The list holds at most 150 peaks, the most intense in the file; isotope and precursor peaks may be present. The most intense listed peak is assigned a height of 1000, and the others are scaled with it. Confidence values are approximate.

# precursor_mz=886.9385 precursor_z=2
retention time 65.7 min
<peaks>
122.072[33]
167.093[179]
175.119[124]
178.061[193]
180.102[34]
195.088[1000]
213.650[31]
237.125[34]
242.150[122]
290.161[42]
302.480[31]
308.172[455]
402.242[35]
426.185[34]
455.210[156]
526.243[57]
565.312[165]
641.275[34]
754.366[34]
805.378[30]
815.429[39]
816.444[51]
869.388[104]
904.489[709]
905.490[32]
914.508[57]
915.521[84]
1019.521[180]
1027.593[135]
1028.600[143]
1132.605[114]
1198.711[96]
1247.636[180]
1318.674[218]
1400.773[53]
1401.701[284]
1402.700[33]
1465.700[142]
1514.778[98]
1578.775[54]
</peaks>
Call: GHLM[Oxidation]ADIDPLEYVQR (0.99)
Modifications: oxidation on M4; Chemical formula: C77H121N21O25S; Calculated mass: 1771.8563 Da; Precursor error: +3.5 ppm; Explained intensity: 78%; Bonds covered: 10 of 14; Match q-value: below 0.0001; Neutral mass: 1771.862 Da; Order not shown by the fragments: G1-H2, P9-E11, V13-Q14
Peak identities:
167.093 a(2)
175.119 y(1)
195.088 b(2)
290.161 b(3)-H2O
308.172 b(3)
402.242 y(3)
426.185 b(8)-H2O^2
455.210 b(4)
526.243 b(5)
565.312 y(4)
641.275 b(6)
754.366 b(7)
869.388 b(8)
904.489 y(7)
905.490 y(7)+i
1019.521 y(8)
1132.605 y(9)
1247.636 y(10)
1318.674 y(11)
1401.701 y(12)-CH4SO
1402.700 y(12)-CH4SO+i
1465.700 y(12)
1578.775 y(13)

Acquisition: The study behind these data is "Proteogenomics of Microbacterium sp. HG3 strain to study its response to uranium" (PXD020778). Material from Microbacterium sp. was analysed. Conditions of this sample: strain: HG3. Peptides were generated by digestion with trypsin. Data were collected on Q Exactive HF.